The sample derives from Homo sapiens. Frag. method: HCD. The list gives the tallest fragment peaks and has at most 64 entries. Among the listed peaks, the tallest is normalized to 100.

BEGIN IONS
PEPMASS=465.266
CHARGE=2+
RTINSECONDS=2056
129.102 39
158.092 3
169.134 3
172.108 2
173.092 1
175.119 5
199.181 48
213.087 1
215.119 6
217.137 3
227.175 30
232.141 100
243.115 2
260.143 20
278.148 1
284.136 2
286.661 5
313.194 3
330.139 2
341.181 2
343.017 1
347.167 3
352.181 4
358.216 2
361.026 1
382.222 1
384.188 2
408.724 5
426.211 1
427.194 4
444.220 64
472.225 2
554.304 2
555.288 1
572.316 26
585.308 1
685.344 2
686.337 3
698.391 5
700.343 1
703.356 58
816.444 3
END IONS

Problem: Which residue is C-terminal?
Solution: R = arginine.

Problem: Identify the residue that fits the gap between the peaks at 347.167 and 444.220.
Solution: For a gap of 97.053, the match is proline (P), with residue mass 97.053.

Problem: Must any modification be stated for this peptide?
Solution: No, none.

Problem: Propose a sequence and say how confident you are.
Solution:
1. LLMKPDGR (99%)

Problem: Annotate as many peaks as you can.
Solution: 158.092 is y1-NH3+, 175.119 is y1+, 199.181 is a2+, 213.087 is internal PD, 227.175 is b2+, 232.141 is y2+, 260.143 is internal MK, 278.148 is y5-NH3++, 286.661 is y5++, 330.139 is y3-NH3+, 341.181 is internal KPD, 347.167 is y3+, 352.181 is y6++, 358.216 is b3+, 408.724 is y7++, 426.211 is y4-H2O+, 427.194 is y4-NH3+, 444.220 is y4+, 472.225 is internal MKPD, 554.304 is y5-H2O+, 555.288 is y5-NH3+, 572.316 is y5+, 685.344 is y6-H2O+, 698.391 is b6+, 703.356 is y6+, 816.444 is y7+